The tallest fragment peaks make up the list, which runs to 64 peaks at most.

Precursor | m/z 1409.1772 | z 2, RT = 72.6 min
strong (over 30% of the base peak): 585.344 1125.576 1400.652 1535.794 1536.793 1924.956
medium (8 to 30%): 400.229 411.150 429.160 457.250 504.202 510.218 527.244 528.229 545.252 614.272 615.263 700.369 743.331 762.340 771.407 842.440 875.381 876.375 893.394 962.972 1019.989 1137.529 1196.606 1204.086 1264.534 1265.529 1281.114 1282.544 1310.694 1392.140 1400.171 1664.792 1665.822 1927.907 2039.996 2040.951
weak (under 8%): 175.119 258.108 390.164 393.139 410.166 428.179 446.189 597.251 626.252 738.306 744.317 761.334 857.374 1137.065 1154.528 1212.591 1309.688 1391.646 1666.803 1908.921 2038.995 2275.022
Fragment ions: y1 +R = 175.119; y3 +PQ = 400.229; y4 +G = 457.250; y5 +K = 585.344; y6 +D = 700.369; y7 +A = 771.407; y8 +A = 842.440; y10 +PW = 1125.576; y11 +A = 1196.606; y12 +L = 1309.688; y14 +PE = 1535.794; y17 +PYE = 1924.956; y17²⁺ = 962.972; y18 +N = 2038.995; y18²⁺ = 1019.989; y20²⁺ +SF = 1137.065; b2 +QE = 258.108; b4 +ST = 446.189; b5 +V = 545.252; b8 +SFN = 893.394; b11 +PYE = 1282.544; b4-H2O = 428.179; b4-NH3 = 429.160; b5-H2O = 527.244; b5-NH3 = 528.229; b6-H2O = 614.272; b6-NH3 = 615.263; b7-H2O = 761.334; b7-NH3 = 762.340; b8-H2O = 875.381; b8-NH3 = 876.375; b11-H2O = 1264.534; b11-NH3 = 1265.529; prec-H2O²⁺ = 1400.171; prec-NH3²⁺ = 1400.652; internal-PYE = 390.164; y14 M+1 = 1536.793
Plausible peptides:
1) QESTVSFNPYEPELAPWAADKGPQR (high)
Theoretical neutral mass: 2816.3406 Da | Mass error: -0.3 ppm | Matched intensity: 78% | Cleavages seen: 16 of 24 | Protein: Tyrosine-protein kinase SYK (SYK, P43405) | Location: 314-338 | Taxon: Homo sapiens | Residues the ladder does not order: Q1-E2, S3-T4, S6-F7, P9-E11, P12-E13, P16-W17, P23-Q24

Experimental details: The sample was prepared from Homo sapiens. Experimental condition: extract: whole proteome; method: triplex SILAC (light/medium/heavy), basic reversed-phase fractionation, Q Exactive; silac mix: light lenalidomide 1 uM, medium lenalidomide 10 uM, heavy DMSO; fraction: 06. Digestion enzyme: trypsin. Ions fragmented via HCD.